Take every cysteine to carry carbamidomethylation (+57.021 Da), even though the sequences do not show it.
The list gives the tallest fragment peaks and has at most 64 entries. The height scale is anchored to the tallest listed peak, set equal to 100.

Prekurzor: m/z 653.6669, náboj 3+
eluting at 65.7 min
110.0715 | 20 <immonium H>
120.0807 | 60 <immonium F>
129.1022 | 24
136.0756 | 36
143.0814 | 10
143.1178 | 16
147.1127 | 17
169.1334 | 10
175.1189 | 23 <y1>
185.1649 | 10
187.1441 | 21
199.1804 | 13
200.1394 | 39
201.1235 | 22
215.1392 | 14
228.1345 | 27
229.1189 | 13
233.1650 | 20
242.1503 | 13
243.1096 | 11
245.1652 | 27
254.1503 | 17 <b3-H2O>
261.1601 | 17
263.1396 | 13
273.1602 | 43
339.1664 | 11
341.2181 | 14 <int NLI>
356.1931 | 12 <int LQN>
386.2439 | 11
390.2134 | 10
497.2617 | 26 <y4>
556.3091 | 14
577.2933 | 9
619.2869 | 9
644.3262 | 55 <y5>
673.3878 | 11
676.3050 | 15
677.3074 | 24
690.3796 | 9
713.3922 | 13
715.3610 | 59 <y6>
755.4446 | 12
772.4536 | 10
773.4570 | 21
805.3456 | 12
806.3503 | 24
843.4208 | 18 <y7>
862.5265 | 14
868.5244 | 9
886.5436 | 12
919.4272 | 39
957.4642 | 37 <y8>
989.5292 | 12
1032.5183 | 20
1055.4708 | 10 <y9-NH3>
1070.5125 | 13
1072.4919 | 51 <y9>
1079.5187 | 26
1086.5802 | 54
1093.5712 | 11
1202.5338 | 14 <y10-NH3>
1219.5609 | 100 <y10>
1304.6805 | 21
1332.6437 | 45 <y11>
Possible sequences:
#1 GTLQNLIFDNQAFANHR	confident
Elemental formula: C86H131N27O26 | Matched intensity: 39% | Backbone bonds with an ion: 9 of 16 | Residues the ladder does not order: G1-L6, A14-H16

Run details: The proteins had been digested by trypsin. The mass spectrometer used for acquisition was Orbitrap Exploris 480.